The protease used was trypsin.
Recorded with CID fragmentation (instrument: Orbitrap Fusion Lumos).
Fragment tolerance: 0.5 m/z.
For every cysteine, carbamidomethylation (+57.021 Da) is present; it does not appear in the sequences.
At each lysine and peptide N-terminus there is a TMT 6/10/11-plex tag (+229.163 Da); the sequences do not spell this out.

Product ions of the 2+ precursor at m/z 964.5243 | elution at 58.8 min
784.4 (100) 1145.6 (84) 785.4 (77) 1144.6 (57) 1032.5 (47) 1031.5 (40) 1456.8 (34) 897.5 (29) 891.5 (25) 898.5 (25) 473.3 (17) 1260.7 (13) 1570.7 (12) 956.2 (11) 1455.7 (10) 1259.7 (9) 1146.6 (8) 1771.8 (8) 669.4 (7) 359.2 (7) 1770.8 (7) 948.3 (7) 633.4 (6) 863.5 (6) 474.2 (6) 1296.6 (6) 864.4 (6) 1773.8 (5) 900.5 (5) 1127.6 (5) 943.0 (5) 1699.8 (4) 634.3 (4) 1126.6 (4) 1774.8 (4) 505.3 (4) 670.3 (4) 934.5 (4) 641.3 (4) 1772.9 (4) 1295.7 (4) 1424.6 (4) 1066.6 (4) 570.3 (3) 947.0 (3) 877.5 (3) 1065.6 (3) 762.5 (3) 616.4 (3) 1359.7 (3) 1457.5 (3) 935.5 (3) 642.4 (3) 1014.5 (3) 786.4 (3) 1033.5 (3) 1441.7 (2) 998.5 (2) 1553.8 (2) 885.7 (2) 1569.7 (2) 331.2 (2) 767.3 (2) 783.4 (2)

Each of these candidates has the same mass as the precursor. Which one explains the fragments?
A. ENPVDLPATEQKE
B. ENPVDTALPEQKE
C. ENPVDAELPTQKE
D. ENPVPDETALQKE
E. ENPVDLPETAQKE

Choice A, ENPVDLPATEQKE.

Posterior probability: 0.99
Annotation:
ion	m/z
a1+	331.2
b1+	359.2
b2+	473.3
b2+ 13C	474.2
y2+	505.3
b3+	570.3
y3-NH3+	616.4
y3+	633.4
a4+	641.3
b4+	669.4
b4+ 13C	670.3
y4+	762.5
b5-NH3+	767.3
b5+	784.4
y5+	863.5
b12++	891.5
b6+	897.5
y6+	934.5
y6+ 13C	935.5
y7-NH3+	1014.5
y7+	1031.5
b8+	1065.6
y8-H2O+	1126.6
y8-NH3+	1127.6
y8+	1144.6
y9+	1259.7
b10+	1295.7
y11+	1455.7
y12+	1569.7